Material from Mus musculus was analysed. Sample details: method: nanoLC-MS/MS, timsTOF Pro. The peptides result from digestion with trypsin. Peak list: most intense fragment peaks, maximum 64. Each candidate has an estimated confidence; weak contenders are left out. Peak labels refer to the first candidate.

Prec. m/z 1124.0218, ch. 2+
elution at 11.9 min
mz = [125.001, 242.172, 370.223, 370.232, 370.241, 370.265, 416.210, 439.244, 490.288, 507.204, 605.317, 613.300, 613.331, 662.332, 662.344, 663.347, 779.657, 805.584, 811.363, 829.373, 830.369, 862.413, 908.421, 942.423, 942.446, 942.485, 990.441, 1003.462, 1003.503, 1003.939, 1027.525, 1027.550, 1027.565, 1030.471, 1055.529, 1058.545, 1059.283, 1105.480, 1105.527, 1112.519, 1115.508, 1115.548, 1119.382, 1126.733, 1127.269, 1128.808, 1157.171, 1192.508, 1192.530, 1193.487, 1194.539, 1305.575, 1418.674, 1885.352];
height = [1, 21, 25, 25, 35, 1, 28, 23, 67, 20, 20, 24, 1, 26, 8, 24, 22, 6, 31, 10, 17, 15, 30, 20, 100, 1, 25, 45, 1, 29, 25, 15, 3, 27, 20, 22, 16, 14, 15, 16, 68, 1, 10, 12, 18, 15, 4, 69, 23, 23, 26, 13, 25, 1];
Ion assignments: 490.29 is y4; 605.32 is y5 +D; 662.33 is y6 +G; 1105.48 is y10; 1192.53 is y11 +S; 1418.67 is y13 +LI; 1003.46 is y18^2; 613.30 is b5; 829.37 is b7 +SE; 942.45 is b8 +L; 1055.53 is b9 +I; 1030.47 is y19-17^2; 811.36 is b7-18; 1027.55 is a9; 1115.51 is p-17^2
Assignment: [Carbamidomethyl]-IAQNESELISDEAQGDMALR (prob. 0.40)